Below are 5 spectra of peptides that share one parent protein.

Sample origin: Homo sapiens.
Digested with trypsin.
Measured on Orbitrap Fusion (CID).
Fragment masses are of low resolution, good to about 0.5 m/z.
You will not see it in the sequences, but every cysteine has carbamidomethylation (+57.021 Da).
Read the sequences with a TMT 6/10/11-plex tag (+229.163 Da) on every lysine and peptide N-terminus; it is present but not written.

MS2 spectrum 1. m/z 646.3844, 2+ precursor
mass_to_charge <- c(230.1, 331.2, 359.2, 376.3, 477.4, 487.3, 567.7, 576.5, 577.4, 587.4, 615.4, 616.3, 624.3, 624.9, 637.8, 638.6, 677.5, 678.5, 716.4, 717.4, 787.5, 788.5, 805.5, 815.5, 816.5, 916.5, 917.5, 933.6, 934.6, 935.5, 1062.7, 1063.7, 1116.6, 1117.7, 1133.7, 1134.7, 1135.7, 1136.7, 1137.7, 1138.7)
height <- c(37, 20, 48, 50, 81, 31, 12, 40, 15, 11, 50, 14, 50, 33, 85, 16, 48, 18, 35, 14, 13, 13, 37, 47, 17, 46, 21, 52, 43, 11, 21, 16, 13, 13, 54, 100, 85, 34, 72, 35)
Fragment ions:
y1: 376.3
y2: 477.4
y3: 576.5
y4: 677.5
y5: 805.5
y6: 933.6
b1: 359.2
b2: 487.3
b3: 615.4
b4: 716.4
b5: 815.5
b6: 916.5
a1: 331.2
a3: 587.4
y5-H2O or a5: 787.5
parent-H2O 2+: 637.8
y3 13C: 577.4
b3 13C: 616.3
y4 13C: 678.5
b4 13C: 717.4
b5 13C: 816.5
b6 13C: 917.5
Sequence: EQQTVTK (confident, 99%)

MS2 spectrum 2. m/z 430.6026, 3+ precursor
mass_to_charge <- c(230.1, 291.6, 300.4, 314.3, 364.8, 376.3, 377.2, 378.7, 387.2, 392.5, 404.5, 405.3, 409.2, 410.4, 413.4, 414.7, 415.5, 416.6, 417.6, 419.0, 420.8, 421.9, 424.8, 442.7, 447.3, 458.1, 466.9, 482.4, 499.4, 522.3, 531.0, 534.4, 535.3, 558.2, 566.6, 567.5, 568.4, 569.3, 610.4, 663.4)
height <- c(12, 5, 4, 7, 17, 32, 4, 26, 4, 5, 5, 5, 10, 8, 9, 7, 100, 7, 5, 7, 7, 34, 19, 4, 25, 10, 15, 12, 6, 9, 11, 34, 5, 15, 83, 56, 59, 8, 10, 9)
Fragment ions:
y1: 376.3
y2: 447.3
y3: 534.4
y4: 663.4
b2: 499.4
b3 2+: 314.3
b4 2+: 378.7
b6 2+: 458.1
b2-NH3: 482.4
b3-NH3: 610.4
b5-H2O 2+: 413.4
parent-H2O 3+: 424.8
y1 13C: 377.2
y3 13C: 535.3
Sequence: RIQESAK (confident, 99%)

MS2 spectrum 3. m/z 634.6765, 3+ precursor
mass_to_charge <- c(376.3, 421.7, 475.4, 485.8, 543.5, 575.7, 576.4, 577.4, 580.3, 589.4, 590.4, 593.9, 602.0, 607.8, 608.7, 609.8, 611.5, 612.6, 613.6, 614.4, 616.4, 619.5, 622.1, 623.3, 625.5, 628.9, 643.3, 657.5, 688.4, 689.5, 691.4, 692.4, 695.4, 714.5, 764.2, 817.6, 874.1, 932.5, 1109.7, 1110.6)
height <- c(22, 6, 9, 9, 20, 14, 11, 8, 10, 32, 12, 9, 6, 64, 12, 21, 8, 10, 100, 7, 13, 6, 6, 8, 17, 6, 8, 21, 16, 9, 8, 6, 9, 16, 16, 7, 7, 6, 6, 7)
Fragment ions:
y1: 376.3
y2: 475.4
y3: 589.4
y4: 688.4
y5: 817.6
y6: 932.5
b4: 695.4
b5 2+: 421.7
b6 2+: 485.8
b7 2+: 543.5
b8 2+: 607.8
b9 2+: 657.5
b11 2+: 764.2
b10 2+ or y10-H2O 2+: 714.5
parent-H2O 3+: 628.9
y3 13C: 590.4
y4 13C: 689.5
Sequence: NLTHM[Oxidation]QDEVNVK (confident, 99%)

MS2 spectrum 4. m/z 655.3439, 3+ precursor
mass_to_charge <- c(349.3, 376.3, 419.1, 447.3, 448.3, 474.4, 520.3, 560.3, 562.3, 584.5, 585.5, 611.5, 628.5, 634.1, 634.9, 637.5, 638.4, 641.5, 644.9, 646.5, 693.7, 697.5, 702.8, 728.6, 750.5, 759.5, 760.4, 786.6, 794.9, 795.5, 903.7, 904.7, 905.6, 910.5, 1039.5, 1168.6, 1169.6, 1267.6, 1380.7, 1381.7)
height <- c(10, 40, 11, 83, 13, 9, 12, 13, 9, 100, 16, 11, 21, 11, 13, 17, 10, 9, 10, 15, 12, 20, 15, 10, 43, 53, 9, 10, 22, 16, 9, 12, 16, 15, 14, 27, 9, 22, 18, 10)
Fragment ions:
y1: 376.3
y2: 447.3
y3: 584.5
y4: 697.5
y4 2+: 349.3
y11 2+: 786.6
b4: 750.5
b5: 910.5
b6: 1039.5
b6 2+: 520.3
b7: 1168.6
b8: 1267.6
b9: 1380.7
b10 2+: 759.5
b11 2+: 794.9
y2 13C: 448.3
y3 13C: 585.5
b7 13C: 1169.6
b9 13C: 1381.7
Sequence: YEEVCEEVLHAK (confident, 99%)

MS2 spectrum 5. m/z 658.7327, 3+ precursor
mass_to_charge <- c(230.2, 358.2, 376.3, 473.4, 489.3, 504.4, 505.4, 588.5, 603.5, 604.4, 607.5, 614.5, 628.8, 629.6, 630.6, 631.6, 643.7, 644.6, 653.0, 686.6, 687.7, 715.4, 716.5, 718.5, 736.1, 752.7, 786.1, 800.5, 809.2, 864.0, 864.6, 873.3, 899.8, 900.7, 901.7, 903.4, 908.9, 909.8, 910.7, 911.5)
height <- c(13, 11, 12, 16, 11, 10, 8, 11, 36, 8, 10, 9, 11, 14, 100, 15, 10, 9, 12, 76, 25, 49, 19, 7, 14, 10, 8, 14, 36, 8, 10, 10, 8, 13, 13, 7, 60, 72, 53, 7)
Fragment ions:
y1: 376.3
y2: 504.4
y3: 603.5
y4: 718.5
y7 2+: 630.6
y9 2+: 752.7
y10 2+: 809.2
b1: 358.2
b4: 715.4
b7 2+: 628.8
b8 2+: 686.6
b9 2+: 736.1
parent-H2O 3+: 653.0
y3 13C: 604.4
b4 13C: 716.5
Sequence: QLEDALKDVQK (confident, 99%)

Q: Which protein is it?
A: Uveal autoantigen with coiled-coil domains and ankyrin repeats (UACA, Q9BZF9).

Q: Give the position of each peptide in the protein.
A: NLTHMQDEVNVK (276-287), QLEDALKDVQK (494-504), EQQTVTK (1145-1151), YEEVCEEVLHAK (1254-1265), RIQESAK (1306-1312).

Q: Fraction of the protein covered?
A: Coverage = 49/1416 residues = 3%.